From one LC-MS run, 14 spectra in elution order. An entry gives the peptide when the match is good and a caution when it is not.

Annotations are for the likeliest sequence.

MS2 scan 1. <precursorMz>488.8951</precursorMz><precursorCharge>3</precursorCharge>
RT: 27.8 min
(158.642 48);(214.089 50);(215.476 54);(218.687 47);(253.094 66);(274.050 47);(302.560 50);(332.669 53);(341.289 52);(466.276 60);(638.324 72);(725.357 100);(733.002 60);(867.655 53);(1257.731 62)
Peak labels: 466.276 is y3 +YRK | 638.324 is y5 +GD | 725.357 is y6 +S | 253.094 is b2 +HD
Best match: HDITGDTSGDYRK - 90%
PTMs: none
Monoisotopic mass: 1463.6641 Da
Explained intensity: 34%
Bonds covered: 4 of 12
Specificity: one end was not made by the enzyme
Residues the ladder does not order: H1-D2, I3-T7, G9-D10, Y11-K13

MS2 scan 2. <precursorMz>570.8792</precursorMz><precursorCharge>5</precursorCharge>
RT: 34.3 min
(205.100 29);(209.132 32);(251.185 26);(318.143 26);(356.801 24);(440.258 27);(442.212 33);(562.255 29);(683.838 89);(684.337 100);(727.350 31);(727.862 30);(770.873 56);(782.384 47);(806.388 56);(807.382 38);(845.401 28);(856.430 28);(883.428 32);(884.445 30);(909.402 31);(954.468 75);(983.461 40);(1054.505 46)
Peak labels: 440.258 is y4 | 684.337 is y6 +EN[Deamidated] | 983.461 is y9 +NGQ | 1054.505 is y10 +A | 683.838 is y13++ +PSK | 727.350 is y14++ +S | 770.873 is y15++ +S | 806.388 is y16++ +A | 562.255 is b12-NH3++ | 782.384 is b17-H2O++
Best match: GEATAERPGEAAVASSPSKANGQEN[Deamidated]GHVK - 65%; GEATAERPGEAAVASSPSKAN[Deamidated]GQENGHVK - 15%
The peaks do not settle the modification site.

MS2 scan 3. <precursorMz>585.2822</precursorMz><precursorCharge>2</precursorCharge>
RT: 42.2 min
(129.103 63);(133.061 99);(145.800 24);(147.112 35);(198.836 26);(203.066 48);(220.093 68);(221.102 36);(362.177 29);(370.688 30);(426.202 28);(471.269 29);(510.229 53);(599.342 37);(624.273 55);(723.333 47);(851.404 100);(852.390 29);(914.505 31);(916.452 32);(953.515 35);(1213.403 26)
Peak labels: 133.061 is y1 +N | 220.093 is y2 +S | 510.229 is b5 | 624.273 is b6 +N | 723.333 is b7 +V | 362.177 is b7++ | 851.404 is b8 +Q | 426.202 is b8++ | 203.066 is y2-NH3
Best match: GDSHLNVQVSN - 99%
PTMs: none
Monoisotopic mass: 1168.5473 Da
Explained intensity: 55%
Bonds covered: 6 of 10
Specificity: one end was not made by the enzyme
Residues the ladder does not order: G1-L5

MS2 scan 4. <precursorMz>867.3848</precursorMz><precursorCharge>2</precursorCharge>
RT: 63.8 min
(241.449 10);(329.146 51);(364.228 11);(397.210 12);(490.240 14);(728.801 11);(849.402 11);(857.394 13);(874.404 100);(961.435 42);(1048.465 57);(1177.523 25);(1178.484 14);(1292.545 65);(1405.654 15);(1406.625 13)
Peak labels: 490.240 is y3 +WER | 874.404 is y7 | 961.435 is y8 +S | 1048.465 is y9 +S | 1177.523 is y10 +E | 1292.545 is y11 +D | 329.146 is b3 +VND
Best match: VNDIDESSPGTEWER - 99%
PTMs: none
Monoisotopic mass: 1732.7540 Da
Explained intensity: 76%
Bonds covered: 7 of 14
Specificity: one end was not made by the enzyme
Residues the ladder does not order: V1-D3, P9-E12, W13-R15

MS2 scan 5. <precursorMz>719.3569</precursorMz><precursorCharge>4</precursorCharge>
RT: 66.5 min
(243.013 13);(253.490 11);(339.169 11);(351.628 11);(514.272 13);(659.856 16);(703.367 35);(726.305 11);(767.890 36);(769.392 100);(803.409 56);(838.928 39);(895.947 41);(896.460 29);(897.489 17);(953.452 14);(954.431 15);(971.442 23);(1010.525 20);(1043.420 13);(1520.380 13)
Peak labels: 514.272 is y5 | 769.392 is y8 +PSA | 897.489 is y9 +K | 659.856 is y13++ | 703.367 is y14++ +S | 767.890 is y15++ +E | 803.409 is y16++ +A | 838.928 is y17++ +A | 895.947 is y18++ +N | 971.442 is b9 | 339.169 is b3-NH3 | 726.305 is b7-NH3
Best match: QNIQDGSLDLNAAESGVQHKPSAPQGGR - 90%
PTMs: none
Monoisotopic mass: 2873.4016 Da
Explained intensity: 74%
Bonds covered: 10 of 27
Specificity: one end was not made by the enzyme
Residues the ladder does not order: Q1-D9, G16-H19, P21-A23, P24-R28

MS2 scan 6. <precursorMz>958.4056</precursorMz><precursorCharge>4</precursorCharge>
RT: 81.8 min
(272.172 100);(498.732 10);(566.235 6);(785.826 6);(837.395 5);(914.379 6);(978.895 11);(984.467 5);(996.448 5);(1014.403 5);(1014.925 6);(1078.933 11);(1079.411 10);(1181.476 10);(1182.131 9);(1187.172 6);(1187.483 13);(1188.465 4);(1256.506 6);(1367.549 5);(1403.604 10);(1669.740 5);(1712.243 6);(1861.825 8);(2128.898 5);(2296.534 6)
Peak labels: 272.172 is y2 +PR | 837.395 is y7 | 984.467 is y8 +F | 996.448 is b9 | 498.732 is b9++ | 914.379 is b16++ | 978.895 is b17++ +E | 1014.403 is b18++ +A | 1078.933 is b19++ +E | 1367.549 is b24++ | 1187.483 is y20-NH3++
Best match: HSSVQGREN[Deamidated]GEEEEEEEAEFGEEDLFHQQGDPR - 85%
PTMs: deamidation on N9
Monoisotopic mass: 3829.5848 Da
Explained intensity: 63%
Bonds covered: 9 of 32
Residues the ladder does not order: H1-N9, G10-E16, F20-D24, H27-D31, P32-R33

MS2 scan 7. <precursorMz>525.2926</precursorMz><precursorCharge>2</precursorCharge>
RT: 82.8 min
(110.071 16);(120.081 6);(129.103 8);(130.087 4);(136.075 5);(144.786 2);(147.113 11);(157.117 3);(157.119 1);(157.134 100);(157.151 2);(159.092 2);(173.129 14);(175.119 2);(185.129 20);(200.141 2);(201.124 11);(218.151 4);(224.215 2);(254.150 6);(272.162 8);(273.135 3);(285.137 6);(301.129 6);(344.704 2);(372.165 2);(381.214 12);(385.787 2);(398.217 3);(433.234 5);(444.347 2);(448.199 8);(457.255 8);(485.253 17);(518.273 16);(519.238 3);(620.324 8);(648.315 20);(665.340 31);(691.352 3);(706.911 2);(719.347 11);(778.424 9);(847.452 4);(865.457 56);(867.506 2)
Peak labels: 147.113 is y1 +K | 218.151 is y2 +A | 381.214 is y3 +Y | 518.273 is y4 +H | 665.340 is y5 +F | 778.424 is y6 +I | 865.457 is y7 +S | 433.234 is y7++ | 185.129 is b2 +AI | 272.162 is b3 +S | 129.103 is y1-H2O | 130.087 is y1-NH3 | 200.141 is y2-H2O | 201.124 is y2-NH3 | 648.315 is y5-NH3 | 847.452 is y7-H2O | 254.150 is b3-H2O | 157.134 is a2 | 273.135 is internal HY-CO | 285.137 is internal FH | 301.129 is internal HY | 372.165 is internal HYA | 398.217 is internal IFH | 448.199 is internal FHY | 485.253 is internal SIFH | 519.238 is internal FHYA | 110.071 is Imm-H | 120.081 is Imm-F | 136.075 is Imm-Y
Best match: AISIFHYAK - 99%
PTMs: none
Monoisotopic mass: 1048.5706 Da
Explained intensity: 86%
Bonds covered: 7 of 8
Specificity: one end was not made by the enzyme
Residues the ladder does not order: A1-I2

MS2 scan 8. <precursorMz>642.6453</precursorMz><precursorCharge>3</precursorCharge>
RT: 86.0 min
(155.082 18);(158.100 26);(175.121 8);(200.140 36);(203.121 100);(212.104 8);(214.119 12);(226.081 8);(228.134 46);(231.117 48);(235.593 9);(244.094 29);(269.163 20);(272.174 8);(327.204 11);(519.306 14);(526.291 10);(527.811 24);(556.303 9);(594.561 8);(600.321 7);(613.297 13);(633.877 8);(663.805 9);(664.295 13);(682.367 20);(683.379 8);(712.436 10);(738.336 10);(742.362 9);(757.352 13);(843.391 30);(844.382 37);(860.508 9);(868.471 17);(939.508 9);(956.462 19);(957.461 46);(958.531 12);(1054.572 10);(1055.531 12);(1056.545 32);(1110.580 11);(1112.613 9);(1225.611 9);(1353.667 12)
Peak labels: 269.163 is y2 +HL | 519.306 is y4 +HI | 682.367 is y5 +Y | 868.471 is y7 +SV | 1110.580 is y10 +GGQ | 1225.611 is y11 +D | 613.297 is y11++ | 1353.667 is y13 +GA | 231.117 is b2 +MV | 203.121 is a2 | 244.094 is internal GAD
Best match: MVVNEGADGGQSVYHIHL - 90%
PTMs: none
Monoisotopic mass: 1924.9101 Da
Explained intensity: 35%
Bonds covered: 8 of 17
Specificity: one end was not made by the enzyme
Residues the ladder does not order: M1-V2, V3-E5, G6-A7, G9-Q11, S12-V13, H15-I16, H17-L18

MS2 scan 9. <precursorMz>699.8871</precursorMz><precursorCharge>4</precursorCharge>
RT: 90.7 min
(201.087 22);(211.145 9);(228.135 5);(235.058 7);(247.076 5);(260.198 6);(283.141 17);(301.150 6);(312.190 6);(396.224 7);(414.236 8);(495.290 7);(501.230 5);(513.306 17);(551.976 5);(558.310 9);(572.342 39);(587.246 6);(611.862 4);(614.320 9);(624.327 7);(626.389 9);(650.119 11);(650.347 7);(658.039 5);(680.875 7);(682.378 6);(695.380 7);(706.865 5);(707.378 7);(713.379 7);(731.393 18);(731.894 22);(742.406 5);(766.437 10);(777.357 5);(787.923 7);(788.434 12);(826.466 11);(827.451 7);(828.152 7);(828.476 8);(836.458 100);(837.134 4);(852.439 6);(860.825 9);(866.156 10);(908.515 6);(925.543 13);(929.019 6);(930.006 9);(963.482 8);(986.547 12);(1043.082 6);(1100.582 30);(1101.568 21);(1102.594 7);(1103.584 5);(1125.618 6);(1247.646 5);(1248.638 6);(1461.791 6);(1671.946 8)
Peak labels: 260.198 is y2 +IK | 572.342 is y5 +PTN | 1100.582 is y9 | 1247.646 is y10 +F | 624.327 is y10++ | 680.875 is y11++ +I | 1461.791 is y12 +T | 731.393 is y12++ | 787.923 is y13++ +I | 836.458 is y14++ +P | 929.019 is y16++ +GK | 695.380 is y18+++ +IN | 866.156 is y23+++ | 201.087 is b2 +AE | 501.230 is b5 +N[Deamidated]GK | 614.320 is b6 +L | 713.379 is b7 +V | 826.466 is b8 +I | 1125.618 is b11 +NGK | 742.406 is b20+++ | 827.451 is y14-H2O++ | 766.437 is b15-H2O++ | 211.145 is internal PI | 228.135 is internal IN | 301.150 is internal N[Deamidated]GK | 414.236 is internal N[Deamidated]GKL | 731.894 is y12++ M+1
Best match: AEN[Deamidated]GKLVINGKPITIFQERDPTNIK - 95%
PTMs: deamidation on N3
Monoisotopic mass: 2795.5181 Da
Explained intensity: 57%
Bonds covered: 14 of 24
Residues the ladder does not order: A1-E2, N3-K5, G10-K11, Q17-D20, P21-N23, I24-K25

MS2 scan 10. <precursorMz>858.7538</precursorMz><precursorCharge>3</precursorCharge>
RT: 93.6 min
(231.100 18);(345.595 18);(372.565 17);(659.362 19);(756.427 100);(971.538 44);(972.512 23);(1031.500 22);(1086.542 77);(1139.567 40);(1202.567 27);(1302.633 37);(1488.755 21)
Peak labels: 659.362 is y5 | 756.427 is y6 +P | 972.512 is y8 +SQ[Deamidated] | 1086.542 is y9 +N | 1202.567 is y20++ | 1139.567 is b11 | 1302.633 is b12 +Y
Best match: AVTELGRPDAEYWNSQ[Deamidated]PEILER - 75%; AVTELGRPDAEYWN[Deamidated]SQPEILER - 10%
The peaks do not settle the modification site.

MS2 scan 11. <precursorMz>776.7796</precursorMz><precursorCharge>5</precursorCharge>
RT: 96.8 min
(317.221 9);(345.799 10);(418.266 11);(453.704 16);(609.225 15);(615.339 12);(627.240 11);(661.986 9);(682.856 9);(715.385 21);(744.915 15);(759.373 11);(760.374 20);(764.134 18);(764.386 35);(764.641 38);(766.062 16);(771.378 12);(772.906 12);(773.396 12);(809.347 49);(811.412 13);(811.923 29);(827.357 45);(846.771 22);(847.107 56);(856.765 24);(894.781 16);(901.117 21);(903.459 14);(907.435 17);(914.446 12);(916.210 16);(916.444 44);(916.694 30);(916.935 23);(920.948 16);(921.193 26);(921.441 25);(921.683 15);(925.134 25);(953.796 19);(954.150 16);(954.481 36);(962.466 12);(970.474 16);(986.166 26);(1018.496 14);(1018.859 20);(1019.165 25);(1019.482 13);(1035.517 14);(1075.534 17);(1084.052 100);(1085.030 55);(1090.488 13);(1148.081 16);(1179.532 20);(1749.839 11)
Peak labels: 317.221 is y3 +AVK | 418.266 is y4 +T | 615.339 is y11++ | 715.385 is y13++ +AE | 772.906 is y14++ +D | 903.459 is y16++ +NF | 1035.517 is y18++ +YT | 1084.052 is y19++ +P | 1148.081 is y20++ +K | 846.771 is y23+++ +GSV | 901.117 is y24+++ +Y | 953.796 is y26+++ +SA | 986.166 is y27+++ +P | 1018.496 is y28+++ +P | 759.373 is y35^5 | 827.357 is b8 | 1179.532 is b12 | 764.386 is y14-NH3++ | 1075.534 is y19-NH3++ | 809.347 is b8-H2O | 453.704 is b9-H2O++ | 1090.488 is b11-H2O | 847.107 is y23+++ M+1
Best match: SLEGDHSTPPSAYGSVKPYTNFDAERDALNIETAVK - 90%
PTMs: none
Monoisotopic mass: 3878.8599 Da
Explained intensity: 44%
Bonds covered: 15 of 35
Specificity: one end was not made by the enzyme
Residues the ladder does not order: L2-T8, S11-A12, G14-V16, Y19-T20, N21-F22, A24-E25, R26-E32, A34-K36

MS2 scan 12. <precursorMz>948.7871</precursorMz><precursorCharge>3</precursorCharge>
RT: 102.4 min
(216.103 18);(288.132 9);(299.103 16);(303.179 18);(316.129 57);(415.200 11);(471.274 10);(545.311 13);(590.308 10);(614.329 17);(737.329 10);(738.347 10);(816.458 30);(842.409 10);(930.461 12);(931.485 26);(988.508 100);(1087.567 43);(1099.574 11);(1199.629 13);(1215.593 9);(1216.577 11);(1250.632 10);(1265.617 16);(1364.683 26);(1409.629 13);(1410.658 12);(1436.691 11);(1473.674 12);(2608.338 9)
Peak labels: 545.311 is y4 | 816.458 is y7 +SAL | 931.485 is y8 +D | 988.508 is y9 +G | 1087.567 is y10 +V | 1250.632 is y11 +Y | 1364.683 is y13 +GG | 1215.593 is y23++ | 316.129 is b2 +WE | 415.200 is b3 +V | 1409.629 is b12 | 288.132 is a2
Best match: WEVISDEHGIDQAGGYVGDSALQLER - 90%
PTMs: none
Monoisotopic mass: 2843.3362 Da
Explained intensity: 60%
Bonds covered: 10 of 25
Specificity: one end was not made by the enzyme
Residues the ladder does not order: W1-E2, I4-Q12, S20-L22, Q23-R26

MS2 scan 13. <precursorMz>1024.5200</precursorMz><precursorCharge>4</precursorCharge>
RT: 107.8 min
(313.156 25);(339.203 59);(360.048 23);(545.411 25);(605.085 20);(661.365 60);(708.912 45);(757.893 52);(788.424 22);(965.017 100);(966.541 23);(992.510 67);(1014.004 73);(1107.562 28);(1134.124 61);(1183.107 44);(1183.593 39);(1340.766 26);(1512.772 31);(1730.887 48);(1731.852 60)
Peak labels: 661.365 is y5 | 757.893 is y12++ | 1014.004 is y17++ | 1183.107 is y20++ +PLQ | 1107.562 is b11 | 708.912 is y12-H3PO4++ | 965.017 is y17-H3PO4++ | 1134.124 is y20-H3PO4++ | 339.203 is internal PLQ
Best match: ATVVASVVHQDNFSGFAPLQPQSAEPPPRPKT[Phospho]PEIFR - 55%

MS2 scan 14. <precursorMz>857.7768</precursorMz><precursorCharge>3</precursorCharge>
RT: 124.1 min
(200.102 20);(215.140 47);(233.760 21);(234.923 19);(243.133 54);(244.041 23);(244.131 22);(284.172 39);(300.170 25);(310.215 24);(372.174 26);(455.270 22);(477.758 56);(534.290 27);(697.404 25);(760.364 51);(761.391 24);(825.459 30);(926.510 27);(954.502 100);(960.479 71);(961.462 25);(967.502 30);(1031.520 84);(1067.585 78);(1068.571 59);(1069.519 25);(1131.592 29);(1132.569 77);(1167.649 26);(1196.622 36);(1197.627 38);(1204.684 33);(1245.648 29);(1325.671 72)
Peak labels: 284.172 is y2 +HK | 760.364 is y6 | 960.479 is y8 +SL | 1031.520 is y9 +A | 1132.569 is y10 +T | 1245.648 is y11 +L | 455.270 is b4 | 697.404 is b6 +LE | 825.459 is b7 +Q | 954.502 is b8 +E | 477.758 is b8++ | 1067.585 is b9 +L | 1196.622 is b10 +E | 1325.671 is b11 +E | 372.174 is y6-NH3++ | 926.510 is a8 | 200.102 is internal AQ | 215.140 is internal LT | 243.133 is internal LE | 1197.627 is b10 M+1
Best match: VRAQLEQELEELTASLFEEAHK selected as M+1 - 99%
PTMs: none
Monoisotopic mass: 2569.3024 Da
Explained intensity: 70%
Bonds covered: 12 of 21
Residues the ladder does not order: V1-Q4, L5-E6, S15-L16, F17-A20, H21-K22

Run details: Source species: Mus musculus. The peptides come from proteins digested with trypsin. Peptides were fragmented with HCD and the spectra were recorded on Orbitrap Exploris 480.